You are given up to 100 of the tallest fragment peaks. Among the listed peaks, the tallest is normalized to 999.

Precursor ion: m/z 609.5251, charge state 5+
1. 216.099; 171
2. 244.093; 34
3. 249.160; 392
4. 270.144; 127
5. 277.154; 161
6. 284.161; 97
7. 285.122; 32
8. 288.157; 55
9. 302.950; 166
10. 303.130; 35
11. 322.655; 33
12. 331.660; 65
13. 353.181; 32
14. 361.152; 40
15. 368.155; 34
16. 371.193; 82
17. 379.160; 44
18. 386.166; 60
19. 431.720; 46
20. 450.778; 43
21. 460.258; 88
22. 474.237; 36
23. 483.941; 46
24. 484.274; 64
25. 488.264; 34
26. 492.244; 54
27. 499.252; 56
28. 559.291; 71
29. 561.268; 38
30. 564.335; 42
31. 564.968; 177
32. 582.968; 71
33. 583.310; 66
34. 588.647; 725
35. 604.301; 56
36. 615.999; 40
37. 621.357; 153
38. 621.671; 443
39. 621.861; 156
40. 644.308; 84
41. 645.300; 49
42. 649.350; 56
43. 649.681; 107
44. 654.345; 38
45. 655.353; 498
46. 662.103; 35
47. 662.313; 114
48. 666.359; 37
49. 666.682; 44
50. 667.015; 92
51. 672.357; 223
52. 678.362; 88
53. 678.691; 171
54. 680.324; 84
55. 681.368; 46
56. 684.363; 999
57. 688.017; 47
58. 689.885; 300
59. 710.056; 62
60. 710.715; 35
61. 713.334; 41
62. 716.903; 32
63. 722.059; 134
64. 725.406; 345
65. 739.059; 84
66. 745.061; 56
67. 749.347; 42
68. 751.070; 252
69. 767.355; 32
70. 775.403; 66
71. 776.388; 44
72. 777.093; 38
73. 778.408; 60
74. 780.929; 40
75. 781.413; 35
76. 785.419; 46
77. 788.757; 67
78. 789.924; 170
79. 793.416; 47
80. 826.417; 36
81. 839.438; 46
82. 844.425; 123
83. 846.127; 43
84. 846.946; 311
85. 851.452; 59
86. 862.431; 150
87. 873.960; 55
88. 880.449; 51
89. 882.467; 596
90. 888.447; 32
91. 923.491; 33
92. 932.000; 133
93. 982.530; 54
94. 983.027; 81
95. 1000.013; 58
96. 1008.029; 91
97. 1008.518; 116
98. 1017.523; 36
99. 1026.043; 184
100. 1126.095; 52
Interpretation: IYSQSTLSLSTVANEAHNNLGVKRPTSR
Certainty: 0.99
Not ruled out: -
Chemical formula: C129H215N41O44
Monoisotopic mass: 3042.5847 Da
Precursor error: +1.5 ppm
Share of listed intensity explained: 73%
Bond coverage: 17 of 27
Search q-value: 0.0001
Order not fixed by the main ion series: I1-Y2, S3-Q4, S5-T6, N19-L20, G21-R24, P25-R28
Fragment annotation: internal SQ (216.099), internal NE (244.093), a2 (249.160), internal SLS-H2O (270.144), b2 (277.154), internal SQS-H2O (285.122), internal SLS (288.157), internal SQS (303.130), internal YSQ-H2O (361.152), internal YSQ (379.160), internal ANEA (386.166), y8^2+ (450.778), y4 (460.258), b4-H2O (474.237), y13^3+ (483.941), y13^3+ 13C (484.274), b4 (492.244), b5-H2O (561.268), y10^2+ (564.335), y15^3+ (564.968), y16^3+ (588.647), y11^2+ (621.357), y17^3+ (621.671), y11^2+ 13C (621.861), y18^3+ (655.353), b6-H2O (662.313), b6 (680.324), y12-NH3^2+ (681.368), y19^3+ (684.363), y12^2+ (689.885), y13-NH3^2+ (716.903), y20^3+ (722.059), y13^2+ (725.406), y21^3+ (751.070), b7-H2O (775.403), b7-NH3 (776.388), y14-H2O^2+ (780.929), y14-NH3^2+ (781.413), y22^3+ (788.757), y14^2+ (789.924), b7 (793.416), y15^2+ (846.946), y24^3+ (851.452), b8-H2O (862.431), y16-NH3^2+ (873.960), b8 (880.449), y16^2+ (882.467), y17-NH3^2+ (923.491), y17^2+ (932.000), y18^2+ (982.530), y18^2+ 13C (983.027), y19-NH3^2+ (1017.523), y19^2+ (1026.043), y21^2+ (1126.095)

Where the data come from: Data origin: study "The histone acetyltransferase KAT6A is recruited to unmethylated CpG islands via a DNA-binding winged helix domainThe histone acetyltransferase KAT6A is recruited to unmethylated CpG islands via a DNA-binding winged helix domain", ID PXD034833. Sample origin: Homo sapiens. Conditions of this sample: strain: HEK293; material: cells; extract: FLAG immunoprecipitation. Peptides were produced with trypsin as the protease. The peptide ions were fragmented by HCD; the mass spectrometer was Q Exactive HF.